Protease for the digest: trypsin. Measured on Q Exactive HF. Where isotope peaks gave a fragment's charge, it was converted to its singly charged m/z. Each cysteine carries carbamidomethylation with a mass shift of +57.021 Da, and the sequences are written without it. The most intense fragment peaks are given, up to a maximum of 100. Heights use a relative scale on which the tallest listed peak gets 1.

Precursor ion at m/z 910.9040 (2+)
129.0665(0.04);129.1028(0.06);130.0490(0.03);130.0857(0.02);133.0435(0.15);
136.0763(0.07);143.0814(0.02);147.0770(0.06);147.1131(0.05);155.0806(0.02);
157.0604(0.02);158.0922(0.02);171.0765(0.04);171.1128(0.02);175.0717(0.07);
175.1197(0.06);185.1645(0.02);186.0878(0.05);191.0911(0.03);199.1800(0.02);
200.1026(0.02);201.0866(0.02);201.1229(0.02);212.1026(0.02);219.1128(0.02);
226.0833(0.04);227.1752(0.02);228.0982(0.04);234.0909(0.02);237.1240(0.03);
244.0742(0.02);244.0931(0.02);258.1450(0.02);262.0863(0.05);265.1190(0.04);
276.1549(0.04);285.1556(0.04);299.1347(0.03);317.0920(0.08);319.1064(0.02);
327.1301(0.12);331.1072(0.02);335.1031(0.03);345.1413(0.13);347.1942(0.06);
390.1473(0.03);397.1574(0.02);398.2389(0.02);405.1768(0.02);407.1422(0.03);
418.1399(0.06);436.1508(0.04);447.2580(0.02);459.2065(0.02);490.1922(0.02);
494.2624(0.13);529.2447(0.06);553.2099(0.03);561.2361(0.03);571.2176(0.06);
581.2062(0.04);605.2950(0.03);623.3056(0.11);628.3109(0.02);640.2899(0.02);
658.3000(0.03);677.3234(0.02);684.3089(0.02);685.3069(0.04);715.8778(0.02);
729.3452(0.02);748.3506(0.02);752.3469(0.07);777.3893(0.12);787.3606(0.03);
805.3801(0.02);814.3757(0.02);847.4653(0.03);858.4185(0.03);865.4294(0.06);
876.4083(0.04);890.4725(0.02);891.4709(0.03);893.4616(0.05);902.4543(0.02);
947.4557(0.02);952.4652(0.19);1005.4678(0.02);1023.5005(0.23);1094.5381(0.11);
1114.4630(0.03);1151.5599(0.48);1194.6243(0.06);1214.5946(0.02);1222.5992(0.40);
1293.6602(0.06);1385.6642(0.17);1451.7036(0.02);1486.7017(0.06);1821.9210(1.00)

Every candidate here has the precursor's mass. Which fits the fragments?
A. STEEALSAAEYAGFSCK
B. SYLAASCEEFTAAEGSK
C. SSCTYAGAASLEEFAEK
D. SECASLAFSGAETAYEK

Final answer: C, SSCTYAGAASLEEFAEK. The matched b and y ions number 2 for A, 1 for B, 17 for C and 2 for D.

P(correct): 99%
Fragment assignments:
mz,ion
1151.5599,y11
1222.5992,y12
1023.5005,y9
952.4652,y8
1385.6642,y13
133.0435,imm. C(cam)
494.2624,y4
623.3056,y5
1094.5381,y10
317.0920,b3-H2O
752.3469,y6
136.0763,imm. Y
175.0717,b2
865.4294,y7
147.0770,a2
418.1399,b4-H2O
1486.7017,y14
129.1028,y1-H2O
347.1942,y3
262.0863,int CT
147.1131,y1
265.1190,int TY
581.2062,b5-H2O
129.0665,int AG
276.1549,y2
436.1508,b4
335.1031,b3
237.1240,int TY-CO
605.2950,y5-H2O
258.1450,y2-H2O
244.0742,int CT-H2O
234.0909,int CT-CO
200.1026,int AGA
459.2065,int SLEE
201.0866,int AE
219.1128,int FA
201.1229,int SL
143.0814,int AA
157.0604,b2-H2O
130.0857,y1-NH3